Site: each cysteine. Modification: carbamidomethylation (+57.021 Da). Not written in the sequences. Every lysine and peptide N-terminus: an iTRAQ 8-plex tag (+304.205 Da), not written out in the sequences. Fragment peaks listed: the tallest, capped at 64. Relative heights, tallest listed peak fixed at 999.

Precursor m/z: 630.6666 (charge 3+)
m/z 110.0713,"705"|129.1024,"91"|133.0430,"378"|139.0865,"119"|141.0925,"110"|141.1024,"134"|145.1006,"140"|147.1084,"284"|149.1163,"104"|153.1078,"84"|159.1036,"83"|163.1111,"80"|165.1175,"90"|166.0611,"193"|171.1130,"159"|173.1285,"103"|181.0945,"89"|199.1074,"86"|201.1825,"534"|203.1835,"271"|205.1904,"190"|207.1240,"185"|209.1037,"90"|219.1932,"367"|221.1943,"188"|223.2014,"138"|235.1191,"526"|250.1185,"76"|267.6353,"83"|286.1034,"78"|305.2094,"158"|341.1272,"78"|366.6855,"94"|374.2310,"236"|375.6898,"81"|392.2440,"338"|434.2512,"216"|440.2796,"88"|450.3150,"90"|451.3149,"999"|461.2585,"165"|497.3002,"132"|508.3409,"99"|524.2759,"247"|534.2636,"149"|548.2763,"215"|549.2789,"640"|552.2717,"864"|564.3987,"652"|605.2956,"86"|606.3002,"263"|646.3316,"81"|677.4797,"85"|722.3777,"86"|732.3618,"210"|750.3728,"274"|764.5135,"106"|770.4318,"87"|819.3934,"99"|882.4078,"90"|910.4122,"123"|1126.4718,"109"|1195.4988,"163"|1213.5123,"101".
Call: SCPTCTDSLLK [99%]
Modified residues: only the fixed ones | Error: -3.6 ppm | Share of listed intensity explained: 39% | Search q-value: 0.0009 | Stretches of unproven order: P3-T4
Peak annotations:
m/z 110.0713,"705" [none]|129.1024,"91" [none]|133.0430,"378" [imm(C(cam))]|139.0865,"119" [none]|141.0925,"110" [none]|141.1024,"134" [none]|145.1006,"140" [none]|147.1084,"284" [none]|149.1163,"104" [none]|153.1078,"84" [none]|159.1036,"83" [none]|163.1111,"80" [none]|165.1175,"90" [none]|166.0611,"193" [none]|171.1130,"159" [none]|173.1285,"103" [none]|181.0945,"89" [none]|199.1074,"86" [none]|201.1825,"534" [none]|203.1835,"271" [none]|205.1904,"190" [none]|207.1240,"185" [none]|209.1037,"90" [none]|219.1932,"367" [none]|221.1943,"188" [none]|223.2014,"138" [none]|235.1191,"526" [none]|250.1185,"76" [none]|267.6353,"83" [none]|286.1034,"78" [none]|305.2094,"158" [cleaved tag]|341.1272,"78" [none]|366.6855,"94" [none]|374.2310,"236" [none]|375.6898,"81" [none]|392.2440,"338" [b1+]|434.2512,"216" [none]|440.2796,"88" [y5++]|450.3150,"90" [none]|451.3149,"999" [y1+]|461.2585,"165" [none]|497.3002,"132" [none]|508.3409,"99" [none]|524.2759,"247" [a2+]|534.2636,"149" [b2-H2O+]|548.2763,"215" [none]|549.2789,"640" [none]|552.2717,"864" [b2+]|564.3987,"652" [y2+]|605.2956,"86" [none]|606.3002,"263" [none]|646.3316,"81" [none]|677.4797,"85" [y3+]|722.3777,"86" [a4+]|732.3618,"210" [b4-H2O+]|750.3728,"274" [b4+]|764.5135,"106" [y4+]|770.4318,"87" [none]|819.3934,"99" [none]|882.4078,"90" [a5+]|910.4122,"123" [b5+]|1126.4718,"109" [b7+]|1195.4988,"163" [b8-H2O+]|1213.5123,"101" [b8+].

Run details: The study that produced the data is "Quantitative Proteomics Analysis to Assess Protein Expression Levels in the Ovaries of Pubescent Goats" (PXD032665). The sample under study is from Capra hircus. Experimental condition: strain: Anhui white goat; material: ovary; itraq mix: prepubertal and pubertal ovaries. Digestion protease: trypsin. Mass spectrometer: Q Exactive HF.